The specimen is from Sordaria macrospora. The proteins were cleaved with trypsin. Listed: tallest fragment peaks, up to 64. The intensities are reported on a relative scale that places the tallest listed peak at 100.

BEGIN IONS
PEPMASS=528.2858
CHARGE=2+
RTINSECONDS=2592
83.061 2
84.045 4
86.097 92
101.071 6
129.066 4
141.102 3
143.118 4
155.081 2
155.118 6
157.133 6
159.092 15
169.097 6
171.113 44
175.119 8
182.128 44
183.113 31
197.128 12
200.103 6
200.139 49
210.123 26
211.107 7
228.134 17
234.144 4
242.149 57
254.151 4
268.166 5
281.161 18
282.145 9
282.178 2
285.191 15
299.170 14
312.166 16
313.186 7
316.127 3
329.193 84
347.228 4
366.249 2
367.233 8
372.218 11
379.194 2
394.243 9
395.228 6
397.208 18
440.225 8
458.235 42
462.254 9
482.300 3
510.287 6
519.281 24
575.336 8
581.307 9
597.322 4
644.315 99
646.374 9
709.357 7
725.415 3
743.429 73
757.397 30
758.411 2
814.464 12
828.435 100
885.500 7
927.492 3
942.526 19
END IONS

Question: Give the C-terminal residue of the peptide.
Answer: Arginine, i.e. R.

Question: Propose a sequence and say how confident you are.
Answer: QVALWEPGR
Confidence: 0.99
Competing matches: none

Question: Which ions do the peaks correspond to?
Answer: 828.435 -> y7, 644.315 -> y5, 86.097 -> imm. L/I, 329.193 -> y3, 200.139 -> a2, 458.235 -> y4, 757.397 -> y6, 210.123 -> b2-H2O, 519.281 -> parent-H2O^2, 281.161 -> b3-H2O, 228.134 -> b2, 312.166 -> y3-NH3, 159.092 -> imm. W, 299.170 -> b3, 282.145 -> b3-NH3, 394.243 -> b4-H2O, 581.307 -> b5-NH3, 440.225 -> y4-H2O, 175.119 -> y1, 211.107 -> b2-NH3, 395.228 -> b4-NH3, 101.071 -> a1, 84.045 -> imm. E-H2O, 316.127 -> internal-WE, 155.081 -> internal-PG
Probably co-isolated: LGAAPALDLSK, charge 2, m/z 528.31; its peaks: 171.113 -> b2, 234.144 -> y2, 242.149 -> b3, 313.186 -> b4, 347.228 -> y3, 462.254 -> y4, 575.336 -> y5, 646.374 -> y6, 743.429 -> y7, 814.464 -> y8, 885.500 -> y9, 942.526 -> y10